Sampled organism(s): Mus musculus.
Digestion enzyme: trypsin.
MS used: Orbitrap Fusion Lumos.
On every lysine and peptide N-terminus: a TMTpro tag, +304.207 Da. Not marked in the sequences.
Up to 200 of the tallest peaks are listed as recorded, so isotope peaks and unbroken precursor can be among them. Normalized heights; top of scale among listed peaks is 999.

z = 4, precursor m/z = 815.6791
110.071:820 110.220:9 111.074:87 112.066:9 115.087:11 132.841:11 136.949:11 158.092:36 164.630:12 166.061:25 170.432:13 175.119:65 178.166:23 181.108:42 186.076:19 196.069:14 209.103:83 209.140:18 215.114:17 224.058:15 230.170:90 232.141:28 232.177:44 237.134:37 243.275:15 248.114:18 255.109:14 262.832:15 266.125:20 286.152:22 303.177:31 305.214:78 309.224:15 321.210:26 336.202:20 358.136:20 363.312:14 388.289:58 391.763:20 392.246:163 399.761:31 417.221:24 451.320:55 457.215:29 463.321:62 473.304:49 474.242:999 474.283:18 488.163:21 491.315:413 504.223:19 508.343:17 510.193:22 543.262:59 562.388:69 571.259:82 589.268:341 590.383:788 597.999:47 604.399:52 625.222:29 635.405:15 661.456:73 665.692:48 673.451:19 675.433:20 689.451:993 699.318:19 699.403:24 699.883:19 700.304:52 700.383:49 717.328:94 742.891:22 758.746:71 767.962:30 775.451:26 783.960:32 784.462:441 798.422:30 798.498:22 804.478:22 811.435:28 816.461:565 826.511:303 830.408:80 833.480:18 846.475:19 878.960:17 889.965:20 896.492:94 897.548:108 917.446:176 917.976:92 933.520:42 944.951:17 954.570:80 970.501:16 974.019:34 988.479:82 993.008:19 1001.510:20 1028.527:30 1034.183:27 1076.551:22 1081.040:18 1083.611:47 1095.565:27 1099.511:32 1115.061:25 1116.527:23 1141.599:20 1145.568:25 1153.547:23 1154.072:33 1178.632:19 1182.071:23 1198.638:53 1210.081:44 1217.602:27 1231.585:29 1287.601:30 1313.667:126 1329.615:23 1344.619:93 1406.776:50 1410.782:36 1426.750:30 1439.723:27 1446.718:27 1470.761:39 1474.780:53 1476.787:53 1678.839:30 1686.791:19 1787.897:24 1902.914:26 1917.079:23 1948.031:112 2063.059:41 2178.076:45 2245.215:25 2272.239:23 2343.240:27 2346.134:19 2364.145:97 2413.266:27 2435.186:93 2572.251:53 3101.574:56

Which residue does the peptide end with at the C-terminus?
Arginine, symbol R.

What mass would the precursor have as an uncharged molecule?
Mass (neutral) 3258.687 Da, computed as (m/z − 1.00728) × 4.

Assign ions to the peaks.
175.119 is y1 +R | 232.141 is y2 +G | 303.177 is y3 +A | 417.221 is y4 +N | 474.242 is y5 +G | 589.268 is y6 +N[+0.9840] | 717.328 is y7 +Q | 830.408 is y8 +L | 917.446 is y9 +S | 988.479 is y10 +A | 1287.601 is y13 +GNQ | 1344.619 is y14 +G | 974.019 is y17^2+ +LGK | 1182.071 is y21^2+ | 1217.602 is y22^2+ +A | 392.246 is b1 +S | 491.315 is b2 +V | 590.383 is b3 +V | 689.451 is b4 +V | 826.511 is b5 +H | 897.548 is b6 +A | 954.570 is b7 +G | 1083.611 is b8 +E | 1198.638 is b9 +D | 1313.667 is b10 +D | 1426.750 is b11 +L | 2343.240 is b18 | 158.092 is y1-NH3 | 215.114 is y2-NH3 | 286.152 is y3-NH3 | 457.215 is y5-NH3 | 700.304 is y7-NH3 | 1099.511 is y11-NH3 | 2346.134 is y21-NH3 | 473.304 is b2-H2O | 2413.266 is b19-NH3 | 1470.761 is b24-NH3^2+ | 463.321 is a2 | 562.388 is a3 | 661.456 is a4 | 181.108 is internal HA-CO | 209.103 is internal HA | 209.140 is internal VH-CO | 237.134 is internal VH | 266.125 is internal HAG | 336.202 is internal VVH | 358.136 is internal N[+0.9840]GNA | 110.071 is imm(H) | 305.214 is tag ion | 111.074 is imm(H) isotope

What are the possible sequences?
SVVVHAGEDDLGKGGNQASLQN[+0.9840]GNAGR - firm